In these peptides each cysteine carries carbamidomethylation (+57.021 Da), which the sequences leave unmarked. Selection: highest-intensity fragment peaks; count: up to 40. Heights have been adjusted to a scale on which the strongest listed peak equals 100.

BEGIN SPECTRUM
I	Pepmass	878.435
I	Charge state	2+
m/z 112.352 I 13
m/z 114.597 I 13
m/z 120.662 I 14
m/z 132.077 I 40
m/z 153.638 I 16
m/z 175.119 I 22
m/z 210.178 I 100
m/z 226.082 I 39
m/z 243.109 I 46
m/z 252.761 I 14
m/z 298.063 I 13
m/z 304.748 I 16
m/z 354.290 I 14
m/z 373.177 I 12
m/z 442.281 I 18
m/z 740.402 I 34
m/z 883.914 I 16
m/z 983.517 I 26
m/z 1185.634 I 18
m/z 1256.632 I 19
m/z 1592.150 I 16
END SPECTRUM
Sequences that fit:
  NQADAATTATAGPGSPAVR, probable, 90%
Explained intensity: 39%; Bond coverage: 6 of 18; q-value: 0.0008; Observed mass: 1754.855 Da; Order taken from the database: N1-Q2, A3-A6, A9-A11, G12-S15, P16-V18
Ions assigned: b(2) at 243.109, b(2)-NH3 at 226.082, y(8) at 740.402, y(11) at 983.517, y(1) at 175.119, y(4) at 442.281, y(13) at 1185.634

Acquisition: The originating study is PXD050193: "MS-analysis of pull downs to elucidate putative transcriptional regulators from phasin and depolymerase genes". Sample species: Cupriavidus necator H16. The sample: strain: Re2058/pCB113 (derived from H16); material: promoter pull-down eluate from crude protein extract; medium: mineral salts medium with canola oil and urea; treatment: promoter DNA pull-down. Proteins were cut into peptides with trypsin. Acquisition instrument: Q Exactive HF. The peak lists were processed by MaxQuant, which moves fragments of known charge to their 1+ m/z.